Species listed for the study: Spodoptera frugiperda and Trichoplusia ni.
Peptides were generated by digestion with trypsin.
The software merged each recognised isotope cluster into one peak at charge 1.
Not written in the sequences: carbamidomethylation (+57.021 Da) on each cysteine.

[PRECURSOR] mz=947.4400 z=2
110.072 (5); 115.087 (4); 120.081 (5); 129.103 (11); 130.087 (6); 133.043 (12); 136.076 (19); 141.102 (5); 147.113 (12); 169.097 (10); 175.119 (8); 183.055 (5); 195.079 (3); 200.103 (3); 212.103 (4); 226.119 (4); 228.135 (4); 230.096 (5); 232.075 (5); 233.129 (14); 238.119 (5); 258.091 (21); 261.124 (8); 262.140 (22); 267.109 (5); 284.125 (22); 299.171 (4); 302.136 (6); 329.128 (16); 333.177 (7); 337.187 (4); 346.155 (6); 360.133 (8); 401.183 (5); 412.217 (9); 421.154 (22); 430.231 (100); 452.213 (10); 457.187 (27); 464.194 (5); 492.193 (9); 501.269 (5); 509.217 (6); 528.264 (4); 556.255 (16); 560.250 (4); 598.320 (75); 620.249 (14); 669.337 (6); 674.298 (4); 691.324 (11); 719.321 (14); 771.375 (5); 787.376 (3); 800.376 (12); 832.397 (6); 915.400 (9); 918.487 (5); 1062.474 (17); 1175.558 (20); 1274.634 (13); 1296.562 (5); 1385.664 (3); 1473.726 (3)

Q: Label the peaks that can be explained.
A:
* 147.113 = y1
* 262.140 = y2
* 333.177 = y3
* 430.231 = y4
* 501.269 = y5
* 598.320 = y6
* 800.376 = y8
* 915.400 = y9
* 1062.474 = y10
* 1175.558 = y11
* 1274.634 = y12
* 1473.726 = y14
* 261.124 = b2
* 421.154 = b3
* 492.193 = b4
* 620.249 = b5
* 719.321 = b6
* 832.397 = b7
* 1296.562 = b11
* 129.103 = y1-H2O
* 130.087 = y1-NH3
* 412.217 = y4-H2O
* 1385.664 = y13-NH3
* 233.129 = a2
* 464.194 = a4
* 691.324 = a6
* 141.102 = internal-PA-CO
* 169.097 = internal-PA
* 200.103 = internal-AQ
* 228.135 = internal-QV
* 230.096 = internal-PC-CO
* 232.075 = internal-CA
* 258.091 = internal-PC
* 284.125 = internal-DPA
* 299.171 = internal-AQV
* 329.128 = internal-PCA
* 337.187 = internal-PAPA
* 360.133 = internal-CAQ
* 452.213 = internal-PAPAD
* 457.187 = internal-PCAQ
* 556.255 = internal-PCAQV
* 669.337 = internal-PCAQVI
* 120.081 = F immonium
* 133.043 = C(cam) immonium
* 136.076 = Y immonium

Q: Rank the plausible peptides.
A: YPCAQVIFDSDPAPADK
Match probability: 99%